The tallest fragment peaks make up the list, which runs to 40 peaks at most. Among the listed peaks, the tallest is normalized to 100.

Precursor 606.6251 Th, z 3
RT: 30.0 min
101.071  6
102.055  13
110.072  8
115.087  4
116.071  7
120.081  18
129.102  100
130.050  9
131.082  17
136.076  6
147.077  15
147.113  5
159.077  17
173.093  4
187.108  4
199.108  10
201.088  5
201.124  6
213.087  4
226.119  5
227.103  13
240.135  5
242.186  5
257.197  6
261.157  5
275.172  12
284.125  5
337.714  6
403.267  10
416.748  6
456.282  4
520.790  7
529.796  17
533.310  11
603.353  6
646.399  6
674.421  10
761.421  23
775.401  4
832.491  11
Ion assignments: y1 = 147.113; y2 = 261.157; y2++ = 131.082; y7 = 775.401; y1-H2O = 129.102; a1 = 102.055; immonium Q = 101.071
Possible sequences:
  EEAEERADIAESQVNK	uncertain, 60%
Measured neutral mass: 1816.853 Da

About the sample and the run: organism=Siniperca chuatsi. The study profiles the peptidome of Chouguiyu, a traditional fermented mandarin fish, after 0, 4 and 8 days of fermentation, with three samples per time point. It aims to identify ACE inhibitory peptides, their precursor proteins, and the microbes whose proteases may form them. Fish homogenised in 0.01 M HCl, ethanol precipitation of protein, desalting, lyophilisation, Oasis HLB and MCX cleanup; Easy-nLC 1200 C18 90 min gradient, Q Exactive HF-X positive mode, m/z 350-1500, data-dependent top-20 MS/MS. The sample: material: fermented fish (Chouguiyu); treatment: spontaneous fermentation; time: 8 days fermentation; extract: peptide extract (0.01 M HCl, ethanol deproteinised). Measurement was carried out with no protease digestion. Ion dissociation was performed by HCD.